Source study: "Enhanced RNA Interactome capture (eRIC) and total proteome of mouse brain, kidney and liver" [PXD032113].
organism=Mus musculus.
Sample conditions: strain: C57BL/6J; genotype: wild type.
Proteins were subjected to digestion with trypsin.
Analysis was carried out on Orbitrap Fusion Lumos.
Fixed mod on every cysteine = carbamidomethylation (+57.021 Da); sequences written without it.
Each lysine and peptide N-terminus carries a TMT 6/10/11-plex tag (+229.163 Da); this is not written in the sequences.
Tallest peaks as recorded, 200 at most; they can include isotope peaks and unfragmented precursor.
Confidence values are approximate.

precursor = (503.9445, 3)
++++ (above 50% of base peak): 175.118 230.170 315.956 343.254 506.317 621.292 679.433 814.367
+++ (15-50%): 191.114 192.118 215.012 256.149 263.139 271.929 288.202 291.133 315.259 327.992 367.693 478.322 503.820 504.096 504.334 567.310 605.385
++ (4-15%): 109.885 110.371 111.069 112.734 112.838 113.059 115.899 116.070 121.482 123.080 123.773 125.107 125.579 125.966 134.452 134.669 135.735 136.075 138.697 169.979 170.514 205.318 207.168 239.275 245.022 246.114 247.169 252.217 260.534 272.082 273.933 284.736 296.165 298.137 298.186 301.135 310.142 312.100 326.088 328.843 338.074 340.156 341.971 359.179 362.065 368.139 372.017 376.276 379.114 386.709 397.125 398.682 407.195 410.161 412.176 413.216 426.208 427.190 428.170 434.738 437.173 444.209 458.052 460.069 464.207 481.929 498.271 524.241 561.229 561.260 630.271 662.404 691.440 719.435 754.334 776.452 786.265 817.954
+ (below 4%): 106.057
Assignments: y1 = 175.118, y2 = 288.202, y3 = 427.190, y4 = 524.241, y5 = 621.292, y6++ = 367.693, b1 = 343.254, b2 = 506.317, b3 = 605.385, b4 = 662.404, b5 = 776.452, y3-NH3 = 410.161, y6-NH3++ = 359.179, a1 = 315.259, a2 = 478.322, precursor-NH3+++ = 498.271, imm(Y) = 136.075, whole tag = 230.170
Possible sequences:
1. IYVGNLPPDIR with an aluminium ion in place of three protons (+23.958 Da); the site is not settled 90%
From protein: Serine/arginine-rich splicing factor 1 (Srsf1, Q6PDM2)
Residues: 18-28